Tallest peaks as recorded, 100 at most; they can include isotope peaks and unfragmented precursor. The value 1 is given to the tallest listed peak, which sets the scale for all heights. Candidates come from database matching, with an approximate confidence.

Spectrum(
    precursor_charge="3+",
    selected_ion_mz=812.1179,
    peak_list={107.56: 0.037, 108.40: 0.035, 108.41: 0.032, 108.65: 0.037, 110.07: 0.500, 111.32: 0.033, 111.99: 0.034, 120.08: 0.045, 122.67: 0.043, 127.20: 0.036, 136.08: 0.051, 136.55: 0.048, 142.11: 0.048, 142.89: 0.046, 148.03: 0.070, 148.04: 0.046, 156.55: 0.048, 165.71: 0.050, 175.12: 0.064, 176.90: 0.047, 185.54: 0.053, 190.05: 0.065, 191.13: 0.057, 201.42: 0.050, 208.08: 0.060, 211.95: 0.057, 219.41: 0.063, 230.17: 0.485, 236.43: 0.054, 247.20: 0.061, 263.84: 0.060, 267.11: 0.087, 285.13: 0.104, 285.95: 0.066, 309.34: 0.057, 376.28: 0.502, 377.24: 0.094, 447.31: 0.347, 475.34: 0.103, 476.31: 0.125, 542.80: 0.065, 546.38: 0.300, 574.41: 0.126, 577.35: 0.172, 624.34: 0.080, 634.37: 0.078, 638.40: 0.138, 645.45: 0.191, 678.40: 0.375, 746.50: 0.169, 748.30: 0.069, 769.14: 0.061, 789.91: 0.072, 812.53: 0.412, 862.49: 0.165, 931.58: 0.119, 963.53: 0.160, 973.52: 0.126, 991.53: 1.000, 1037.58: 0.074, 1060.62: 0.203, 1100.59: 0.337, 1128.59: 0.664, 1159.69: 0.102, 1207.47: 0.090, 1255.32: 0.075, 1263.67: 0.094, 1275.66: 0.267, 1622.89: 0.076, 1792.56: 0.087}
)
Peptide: [TMT6plex]-FVTTPSEHFVEGQTVVAK[TMT6plex]
Match probability: 99%
Alternative assignments: n/a
PTMs: a TMT 6/10/11-plex tag on the N-terminus and a TMT 6/10/11-plex tag on K18
Calculated monoisotopic mass: 2433.3310 Da
Precursor mass error: +0.4 ppm
Share of listed intensity explained: 67%
Backbone bonds with an ion: 15 of 17
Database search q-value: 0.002
Measured neutral mass: 2433.332 Da
Order not shown by the fragments: P5-S6, G12-Q13
Fragment matches: 110.07 -> Imm-H | 120.08 -> Imm-F | 230.17 -> intact tag | 267.11 -> int EH | 285.13 -> int HF | 376.28 -> y1 | 377.24 -> b1 | 447.31 -> y2 | 476.31 -> b2 | 546.38 -> y3 | 577.35 -> b3 | 645.45 -> y4 | 678.40 -> b4 | 746.50 -> y5 | 862.49 -> b6 | 931.58 -> y7 | 963.53 -> a7 | 973.52 -> b7-H2O | 991.53 -> b7 | 1060.62 -> y8 | 1100.59 -> a8 | 1128.59 -> b8 | 1159.69 -> y9 | 1275.66 -> b9

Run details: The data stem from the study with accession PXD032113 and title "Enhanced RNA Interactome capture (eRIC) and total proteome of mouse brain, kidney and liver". The sample is from Mus musculus. The sample: strain: C57BL/6J; genotype: wild type. The proteins had been digested by trypsin. Instrument = Orbitrap Fusion Lumos.